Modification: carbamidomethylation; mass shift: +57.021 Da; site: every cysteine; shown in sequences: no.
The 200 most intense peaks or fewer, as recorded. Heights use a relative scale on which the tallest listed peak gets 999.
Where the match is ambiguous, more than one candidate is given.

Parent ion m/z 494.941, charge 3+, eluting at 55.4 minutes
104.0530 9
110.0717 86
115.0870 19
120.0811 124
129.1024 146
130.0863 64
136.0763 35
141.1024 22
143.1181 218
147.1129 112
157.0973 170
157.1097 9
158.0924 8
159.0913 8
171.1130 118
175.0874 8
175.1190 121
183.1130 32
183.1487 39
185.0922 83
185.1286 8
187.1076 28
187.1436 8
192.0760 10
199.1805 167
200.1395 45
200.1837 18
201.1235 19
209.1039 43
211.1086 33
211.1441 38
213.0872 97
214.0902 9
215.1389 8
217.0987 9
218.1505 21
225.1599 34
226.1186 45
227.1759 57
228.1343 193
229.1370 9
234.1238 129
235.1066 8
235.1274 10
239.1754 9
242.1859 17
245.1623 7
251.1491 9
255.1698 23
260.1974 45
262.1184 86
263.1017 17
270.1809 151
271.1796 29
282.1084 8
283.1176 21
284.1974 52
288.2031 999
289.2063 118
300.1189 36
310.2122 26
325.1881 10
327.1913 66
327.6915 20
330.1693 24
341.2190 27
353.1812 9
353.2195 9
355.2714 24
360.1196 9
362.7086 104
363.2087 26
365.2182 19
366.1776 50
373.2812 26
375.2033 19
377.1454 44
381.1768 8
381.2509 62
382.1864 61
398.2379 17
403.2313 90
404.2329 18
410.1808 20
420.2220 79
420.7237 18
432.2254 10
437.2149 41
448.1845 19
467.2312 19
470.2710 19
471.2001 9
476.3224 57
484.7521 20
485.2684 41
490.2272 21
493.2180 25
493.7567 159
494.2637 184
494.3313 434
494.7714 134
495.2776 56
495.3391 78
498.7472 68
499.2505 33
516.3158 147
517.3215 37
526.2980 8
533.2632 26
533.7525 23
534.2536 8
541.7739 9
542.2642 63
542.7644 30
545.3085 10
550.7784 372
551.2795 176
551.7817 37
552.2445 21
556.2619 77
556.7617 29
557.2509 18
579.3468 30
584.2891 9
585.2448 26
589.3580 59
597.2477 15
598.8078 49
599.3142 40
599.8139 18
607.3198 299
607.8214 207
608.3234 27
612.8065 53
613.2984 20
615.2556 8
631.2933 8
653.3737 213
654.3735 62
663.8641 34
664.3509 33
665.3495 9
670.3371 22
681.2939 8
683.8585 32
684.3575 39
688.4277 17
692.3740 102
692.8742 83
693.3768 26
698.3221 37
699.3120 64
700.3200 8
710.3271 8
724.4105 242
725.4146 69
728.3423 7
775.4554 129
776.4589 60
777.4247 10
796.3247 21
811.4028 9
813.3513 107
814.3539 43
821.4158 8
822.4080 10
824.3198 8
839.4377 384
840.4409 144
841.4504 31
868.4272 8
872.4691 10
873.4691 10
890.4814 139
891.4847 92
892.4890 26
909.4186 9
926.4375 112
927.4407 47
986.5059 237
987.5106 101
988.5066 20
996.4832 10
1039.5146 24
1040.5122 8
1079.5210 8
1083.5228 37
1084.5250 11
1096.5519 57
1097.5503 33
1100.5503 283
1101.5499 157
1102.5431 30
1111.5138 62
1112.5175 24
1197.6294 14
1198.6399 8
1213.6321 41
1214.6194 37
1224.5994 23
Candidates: {"VGIINFDAHLDLR": "high"}
Modifications: none
Monoisotopic mass: 1481.7991 Da
Backbone bonds with an ion: 12 of 12
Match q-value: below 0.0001
Protein match: Formimidoylglutamase (hutG, P60110)
Position in protein: 149-161
Organism: Photorhabdus laumondii
Residues the ladder does not order: none
Peak labels: 110.0717 [imm(H)], 120.0811 [imm(F)], 129.1024 [a2], 143.1181 [internal GI-28], 157.0973 [b2], 157.1097 [y1-18], 158.0924 [y1-17], 171.1130 [internal GI], 175.1190 [y1], 199.1805 [internal II-28], 200.1395 [internal IN-28], 200.1837 [internal II-28 M+1], 209.1039 [internal AH], 227.1759 [internal II], 228.1343 [internal IN], 229.1370 [internal IN M+1], 234.1238 [internal NF-28], 235.1066 [internal FD-28], 235.1274 [internal NF-28 M+1], 242.1859 [a3], 251.1491 [internal HL], 262.1184 [internal NF], 263.1017 [internal FD], 270.1809 [b3], 271.1796 [y2-17], 284.1974 [internal GII], 288.2031 [y2], 289.2063 [y2 M+1], 327.1913 [y5(2+)], 327.6915 [y5(2+) M+1], 341.2190 [internal IIN], 362.7086 [y6(2+)], 363.2087 [y6(2+) M+1], 366.1776 [internal HLD], 375.2033 [internal INF], 377.1454 [internal NFD], 398.2379 [internal GIIN], 403.2313 [y3], 404.2329 [y3 M+1], 420.2220 [y7(2+)], 420.7237 [y7(2+) M+1], 437.2149 [internal DAHL], 448.1845 [internal NFDA], 471.2001 [internal FDAH], 484.7521 [y8-18(2+)], 490.2272 [internal INFD], 516.3158 [y4], 517.3215 [y4 M+1], 541.7739 [y9-18(2+)], 542.2642 [y9-17(2+)], 542.7644 [y9-17(2+) M+1], 550.7784 [y9(2+)], 551.2795 [y9(2+) M+1], 551.7817 [y9(2+) M+2], 598.8078 [y10-17(2+)], 599.3142 [y10-17(2+) M+1], 599.8139 [y10-17(2+) M+2], 607.3198 [y10(2+)], 607.8214 [y10(2+) M+1], 608.3234 [y10(2+) M+2], 653.3737 [y5], 654.3735 [y5 M+1], 663.8641 [y11(2+)], 683.8585 [y12-17(2+)], 684.3575 [y12-17(2+) M+1], 692.3740 [y12(2+)], 692.8742 [y12(2+) M+1], 693.3768 [y12(2+) M+2], 724.4105 [y6], 725.4146 [y6 M+1], 822.4080 [y7-17], 839.4377 [y7], 840.4409 [y7 M+1], 841.4504 [y7 M+2], 986.5059 [y8], 987.5106 [y8 M+1], 988.5066 [y8 M+2], 1083.5228 [y9-17], 1084.5250 [y9-17 M+1], 1100.5503 [y9], 1101.5499 [y9 M+1], 1102.5431 [y9 M+2], 1213.6321 [y10], 1214.6194 [y10 M+1]

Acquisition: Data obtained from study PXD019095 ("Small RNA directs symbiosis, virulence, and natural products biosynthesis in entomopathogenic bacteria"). Origin (species): Photorhabdus laumondii. Protein digestion was performed with trypsin. Data were collected on Q Exactive.